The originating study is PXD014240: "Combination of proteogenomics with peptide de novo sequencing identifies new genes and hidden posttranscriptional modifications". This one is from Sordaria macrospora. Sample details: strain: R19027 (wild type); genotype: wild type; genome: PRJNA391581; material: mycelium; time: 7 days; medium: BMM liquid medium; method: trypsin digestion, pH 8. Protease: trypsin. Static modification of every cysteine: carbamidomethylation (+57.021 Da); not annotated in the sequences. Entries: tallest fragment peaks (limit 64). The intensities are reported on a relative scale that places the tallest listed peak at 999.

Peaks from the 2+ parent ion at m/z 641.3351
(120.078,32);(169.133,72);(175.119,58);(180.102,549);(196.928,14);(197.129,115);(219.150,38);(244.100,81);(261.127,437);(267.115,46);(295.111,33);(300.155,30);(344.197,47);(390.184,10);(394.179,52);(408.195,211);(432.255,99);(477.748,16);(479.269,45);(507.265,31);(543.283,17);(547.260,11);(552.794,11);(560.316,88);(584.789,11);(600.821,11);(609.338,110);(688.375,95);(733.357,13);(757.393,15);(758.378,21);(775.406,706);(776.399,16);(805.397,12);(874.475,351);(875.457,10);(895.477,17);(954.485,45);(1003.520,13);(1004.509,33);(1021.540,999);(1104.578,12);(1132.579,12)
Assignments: y1 (175.119), y4 (432.255), y5 (560.316), y6 (688.375), y7 (775.406), y8 (874.475), y9 (1021.540), y10++ (584.789), b2 (261.127), b3 (408.195), b4 (507.265), y7-H2O (757.393), y7-NH3 (758.378), y9-NH3 (1004.509), y10-CH4SO (1104.578), y10-CH4SO++ (552.794), b2-CH4SO (197.129), b3-CH4SO (344.197), b3-H2O (390.184), a4 (479.269), precursor-CH4SO++ (609.338), internal M(ox)F-CO (267.115), internal M(ox)F (295.111), internal M(ox)FV (394.179)
Match: LM(ox)FVSQQGSIR [0.99]
PTMs: oxidation on M2 | Formula: C55H92N16O17S | Theoretical neutral mass: 1280.6547 Da | Precursor mass error: +0.7 ppm | Intensity explained: 78% | Bond coverage: 8 of 10 | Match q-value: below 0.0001 | Protein: HECT-type E3 ubiquitin transferase (SMACR_06263, A0A8S8ZDN5) | Order not fixed by the main ion series: G8-I10